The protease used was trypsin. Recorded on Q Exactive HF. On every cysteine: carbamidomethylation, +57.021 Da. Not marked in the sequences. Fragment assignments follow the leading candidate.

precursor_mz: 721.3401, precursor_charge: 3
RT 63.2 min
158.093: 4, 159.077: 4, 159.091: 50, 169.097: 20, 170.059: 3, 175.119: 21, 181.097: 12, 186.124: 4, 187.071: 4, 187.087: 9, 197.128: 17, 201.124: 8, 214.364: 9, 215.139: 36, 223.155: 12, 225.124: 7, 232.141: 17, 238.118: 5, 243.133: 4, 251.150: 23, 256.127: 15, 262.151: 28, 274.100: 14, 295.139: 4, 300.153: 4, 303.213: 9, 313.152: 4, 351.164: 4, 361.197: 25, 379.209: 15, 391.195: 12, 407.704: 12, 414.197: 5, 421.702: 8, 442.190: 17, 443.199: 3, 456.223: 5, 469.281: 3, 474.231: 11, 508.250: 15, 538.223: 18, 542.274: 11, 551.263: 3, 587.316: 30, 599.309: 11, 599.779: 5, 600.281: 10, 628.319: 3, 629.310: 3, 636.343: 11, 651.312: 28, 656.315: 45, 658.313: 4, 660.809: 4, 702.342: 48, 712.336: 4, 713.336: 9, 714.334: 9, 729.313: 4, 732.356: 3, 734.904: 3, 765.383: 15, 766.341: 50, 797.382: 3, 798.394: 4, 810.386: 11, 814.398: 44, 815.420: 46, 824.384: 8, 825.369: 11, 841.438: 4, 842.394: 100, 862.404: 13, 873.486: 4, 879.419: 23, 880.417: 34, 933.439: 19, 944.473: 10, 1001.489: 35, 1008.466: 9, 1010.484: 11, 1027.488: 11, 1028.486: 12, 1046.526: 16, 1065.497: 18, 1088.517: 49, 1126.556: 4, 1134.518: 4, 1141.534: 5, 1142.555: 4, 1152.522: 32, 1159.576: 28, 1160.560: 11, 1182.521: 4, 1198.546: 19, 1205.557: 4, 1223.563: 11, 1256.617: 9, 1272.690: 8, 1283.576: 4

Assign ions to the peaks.
175.119	y1 +R
262.151	y2 +S
391.195	y3 +E
538.223	y4 +M(+15.99)
651.312	y5 +I
766.341	y6 +D
879.419	y7 +I
1008.466	y8 +E
1065.497	y9 +G
1152.522	y10 +S
1223.563	y11 +A
660.809	y12++ +P
251.150	b2 +HL
379.209	b3 +Q
542.274	b4 +Y
300.153	b5++ +G
656.315	b6 +G
842.394	b7 +W
421.702	b7++
1010.484	b9 +PA
1283.576	b12 +SGE
158.093	y1-NH3
474.231	y4-CH4SO
587.316	y5-CH4SO
702.342	y6-CH4SO
862.404	y7-NH3
944.473	y8-CH4SO
1001.489	y9-CH4SO
1088.517	y10-CH4SO
1134.518	y10-H2O
1205.557	y11-H2O
1256.617	y12-CH4SO
361.197	b3-H2O
824.384	b7-H2O
825.369	b7-NH3
223.155	a2
628.319	a6
814.398	a7
159.077	int. AS
169.097	int. PA
187.071	int. GE
215.139	int. EI-CO
225.124	int. EI-H2O
238.118	int. PAS-H2O
243.133	int. EI
256.127	int. PAS
313.152	int. PASG
159.091	imm(W)

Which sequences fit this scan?
HLQYGGWPASGEIDIM(+15.99)ESR
Confidence in the match: firm

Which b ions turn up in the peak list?
b2, b3, b4, b5, b6, b7, b9 and b12.

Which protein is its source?
GH16 domain-containing protein (DPMN_188878, A0A9D4DRI8), residues 284 to 302.

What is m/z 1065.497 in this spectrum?
m/z 1065.497, ion y9, the last 9 residues (GEIDIMESR), charge 1+.

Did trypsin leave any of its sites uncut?
No missed sites.